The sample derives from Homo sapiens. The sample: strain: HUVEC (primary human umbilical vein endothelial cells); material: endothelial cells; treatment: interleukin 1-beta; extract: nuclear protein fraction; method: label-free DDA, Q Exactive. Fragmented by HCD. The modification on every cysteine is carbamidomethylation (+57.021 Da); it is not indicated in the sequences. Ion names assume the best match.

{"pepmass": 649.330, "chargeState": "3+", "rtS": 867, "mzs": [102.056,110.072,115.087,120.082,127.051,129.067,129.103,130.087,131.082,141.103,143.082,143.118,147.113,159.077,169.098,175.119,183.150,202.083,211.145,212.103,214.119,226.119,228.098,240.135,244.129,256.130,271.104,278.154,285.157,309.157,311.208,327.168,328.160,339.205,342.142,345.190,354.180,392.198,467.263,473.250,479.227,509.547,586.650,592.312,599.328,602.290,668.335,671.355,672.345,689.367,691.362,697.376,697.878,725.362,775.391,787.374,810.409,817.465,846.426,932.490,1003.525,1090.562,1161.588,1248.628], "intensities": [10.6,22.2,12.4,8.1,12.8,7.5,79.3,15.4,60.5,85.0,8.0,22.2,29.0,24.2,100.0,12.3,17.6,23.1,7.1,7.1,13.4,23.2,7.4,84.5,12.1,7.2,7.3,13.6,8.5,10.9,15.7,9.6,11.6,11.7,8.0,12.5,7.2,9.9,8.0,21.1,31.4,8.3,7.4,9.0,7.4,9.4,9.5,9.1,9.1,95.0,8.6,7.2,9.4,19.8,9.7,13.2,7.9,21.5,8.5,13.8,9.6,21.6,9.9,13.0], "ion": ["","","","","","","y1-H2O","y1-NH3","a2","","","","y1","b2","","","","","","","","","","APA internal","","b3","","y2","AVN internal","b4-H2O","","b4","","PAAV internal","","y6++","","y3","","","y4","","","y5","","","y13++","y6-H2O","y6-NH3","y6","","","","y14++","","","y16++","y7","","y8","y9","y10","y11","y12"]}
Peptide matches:
* SAPAAVNSSASADKPLSNMK (secure, 99%)
Modified residues: none
Chemical formula: C80H136N24O30S
Theoretical neutral mass: 1944.9575 Da
Measured neutral mass: 1944.968 Da
Order not shown by the fragments: S1-A2, A5-V6